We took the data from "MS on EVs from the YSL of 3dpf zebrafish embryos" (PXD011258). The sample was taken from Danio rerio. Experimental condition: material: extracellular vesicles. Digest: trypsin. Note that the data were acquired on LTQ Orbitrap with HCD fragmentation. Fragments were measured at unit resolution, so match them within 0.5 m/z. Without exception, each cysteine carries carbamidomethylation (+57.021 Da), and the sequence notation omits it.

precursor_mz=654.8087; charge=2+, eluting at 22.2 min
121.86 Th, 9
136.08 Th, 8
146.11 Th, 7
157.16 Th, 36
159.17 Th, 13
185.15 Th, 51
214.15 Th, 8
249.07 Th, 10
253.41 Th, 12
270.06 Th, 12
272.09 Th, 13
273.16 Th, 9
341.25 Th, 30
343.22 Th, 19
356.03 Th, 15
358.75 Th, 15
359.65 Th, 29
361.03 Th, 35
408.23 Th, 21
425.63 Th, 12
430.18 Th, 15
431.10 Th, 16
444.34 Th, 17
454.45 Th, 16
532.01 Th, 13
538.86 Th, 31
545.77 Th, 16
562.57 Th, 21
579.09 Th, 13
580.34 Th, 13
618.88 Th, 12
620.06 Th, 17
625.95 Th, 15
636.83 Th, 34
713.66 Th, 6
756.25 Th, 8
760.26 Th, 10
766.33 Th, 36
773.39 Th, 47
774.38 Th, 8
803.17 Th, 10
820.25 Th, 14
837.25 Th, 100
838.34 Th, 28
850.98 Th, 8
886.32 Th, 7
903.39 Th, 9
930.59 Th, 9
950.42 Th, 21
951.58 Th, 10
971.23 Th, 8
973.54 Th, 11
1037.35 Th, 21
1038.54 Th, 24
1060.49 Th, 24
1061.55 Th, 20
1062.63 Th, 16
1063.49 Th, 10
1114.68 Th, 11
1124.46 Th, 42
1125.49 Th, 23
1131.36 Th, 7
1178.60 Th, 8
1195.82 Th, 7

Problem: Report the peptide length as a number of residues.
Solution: Length: 12 residues.

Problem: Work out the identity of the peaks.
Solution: 408.23 -> y(3), 766.33 -> y(6), 837.25 -> y(7), 950.42 -> y(8), 1037.35 -> y(9), 1124.46 -> y(10), 185.15 -> b(2), 272.09 -> b(3), 1178.60 -> y(11)-17, 341.25 -> b(4)-18, 157.16 -> a(2), 444.34 -> a(5), 838.34 -> y(7) isotope, 951.58 -> y(8) isotope, 1125.49 -> y(10) isotope

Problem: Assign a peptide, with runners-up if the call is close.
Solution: IASSIAENDNM[+15.9949]K
Est. probability: 0.99